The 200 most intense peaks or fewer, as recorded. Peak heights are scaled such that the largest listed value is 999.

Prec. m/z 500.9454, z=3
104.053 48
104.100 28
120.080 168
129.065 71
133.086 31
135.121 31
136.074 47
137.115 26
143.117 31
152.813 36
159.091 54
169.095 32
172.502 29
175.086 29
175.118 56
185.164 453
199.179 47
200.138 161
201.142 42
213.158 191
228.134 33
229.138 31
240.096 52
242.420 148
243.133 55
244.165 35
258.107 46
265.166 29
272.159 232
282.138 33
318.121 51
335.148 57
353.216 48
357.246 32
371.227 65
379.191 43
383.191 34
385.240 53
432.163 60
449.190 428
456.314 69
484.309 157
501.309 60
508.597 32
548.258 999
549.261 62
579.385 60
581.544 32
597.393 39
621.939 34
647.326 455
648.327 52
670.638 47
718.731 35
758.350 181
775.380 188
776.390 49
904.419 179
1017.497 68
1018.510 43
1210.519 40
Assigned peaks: 175.118 y1, 335.148 y2, 449.190 y3, 548.258 y4, 647.326 y5, 775.380 y6, 904.419 y7, 213.158 b2, 371.227 b4, 484.309 b5, 597.393 b6, 318.121 y2-NH3, 432.163 y3-NH3, 758.350 y6-NH3, 353.216 b4-H2O, 579.385 b6-H2O, 185.164 a2, 456.314 a5, 200.138 int QV-CO, 228.134 int QV, 240.096 int EQ-H2O, 243.133 int LE, 258.107 int EQ, 272.159 int LTG, 385.240 int LTGI, 201.142 int QV-CO iso1, 549.261 y4 iso1, 648.327 y5 iso1, 776.390 y6 iso1
Peptide: VLTGILEQVVNC[Carbamidomethyl]R
Assignment confidence: near certain
Monoisotopic mass: 1499.8130 Da
Mass error: +0.9 ppm
Share of listed intensity explained: 76%
Bond coverage: 10 of 12
Organism: Homo sapiens

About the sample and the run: The sample was obtained from Homo sapiens. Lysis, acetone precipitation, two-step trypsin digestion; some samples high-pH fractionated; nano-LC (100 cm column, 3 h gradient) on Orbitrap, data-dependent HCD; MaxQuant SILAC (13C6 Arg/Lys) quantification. The sample: strain: HCA2-hTert; material: primary fibroblasts; genotype: ATG7 knockout; treatment: heavy SILAC labeling (13C6 Arg, 13C6 Lys); time: 6 days of labeling; medium: SILAC MEM with 15% dialyzed FBS; setting: confluent quiescent culture. The fragmentation method was HCD.